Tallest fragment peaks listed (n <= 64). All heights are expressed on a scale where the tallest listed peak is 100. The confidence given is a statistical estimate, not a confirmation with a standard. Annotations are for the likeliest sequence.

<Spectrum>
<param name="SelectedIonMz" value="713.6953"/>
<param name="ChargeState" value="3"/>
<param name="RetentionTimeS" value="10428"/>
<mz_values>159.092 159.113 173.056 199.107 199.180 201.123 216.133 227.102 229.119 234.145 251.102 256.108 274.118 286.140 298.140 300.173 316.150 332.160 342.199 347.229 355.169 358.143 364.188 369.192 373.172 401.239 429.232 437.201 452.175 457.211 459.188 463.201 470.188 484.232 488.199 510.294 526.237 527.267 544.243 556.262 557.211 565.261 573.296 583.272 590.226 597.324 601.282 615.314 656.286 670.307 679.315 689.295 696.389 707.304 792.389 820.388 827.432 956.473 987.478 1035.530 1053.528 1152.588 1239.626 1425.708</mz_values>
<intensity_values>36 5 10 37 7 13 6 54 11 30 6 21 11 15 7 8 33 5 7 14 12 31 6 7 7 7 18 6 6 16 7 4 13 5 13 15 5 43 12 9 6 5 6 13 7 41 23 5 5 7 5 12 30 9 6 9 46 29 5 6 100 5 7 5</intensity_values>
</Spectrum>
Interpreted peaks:
* 234.145 = y2 +SK
* 347.229 = y3 +L
* 510.294 = y4 +Y
* 597.324 = y5 +S
* 696.389 = y6 +V
* 827.432 = y7 +M
* 956.473 = y8 +E
* 1053.528 = y9 +P
* 527.267 = y9^2
* 1152.588 = y10 +V
* 1239.626 = y11 +S
* 1425.708 = y12 +W
* 173.056 = b2 +GD
* 286.140 = b3 +L
* 373.172 = b4 +S
* 488.199 = b5 +D
* 601.282 = b6 +L
* 987.478 = b9 +IWS
* 216.133 = y2-H2O
* 470.188 = b5-H2O
* 583.272 = b6-H2O
* 199.107 = int(PE-CO)
* 201.123 = int(LS)
* 227.102 = int(PE)
* 229.119 = int(DL)
* 251.102 = int(SY)
* 256.108 = int(WS-H2O)
* 274.118 = int(WS)
* 298.140 = int(DLS-H2O)
* 300.173 = int(IW)
* 316.150 = int(DLS)
* 342.199 = int(DLI)
* 358.143 = int(PEM)
* 364.188 = int(SYL)
* 429.232 = int(LSDL)
* 457.211 = int(VPEM)
* 544.243 = int(PEMVS)
* 707.304 = int(PEMVSY)
* 159.092 = immonium W
Putative peptide: GDLSDLIWSVPEMVSYLSK (very strong, 99%)
Modified residues: none
Chemical formula: C97H151N21O31S
Theoretical neutral mass: 2138.0606 Da
Explained intensity: 83%
Bond coverage: 16 of 18
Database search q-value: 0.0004
Source protein: Probable 2-keto-4-pentenoate hydratase / 2-oxohepta-3-ene-1,7-dioic acid hydratase (Catechol pathway) oxidoreductase protein (Rmet_0279, Q1LRR1)
Protein positions: 206-224

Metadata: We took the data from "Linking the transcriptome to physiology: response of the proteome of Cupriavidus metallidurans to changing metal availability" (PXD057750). organism=Cupriavidus metallidurans CH34. Conditions of this sample: medium: Tris-buffered mineral salt medium with sodium gluconate. Digestion enzyme: trypsin. MS/MS on Orbitrap Exploris 480, fragmentation by HCD.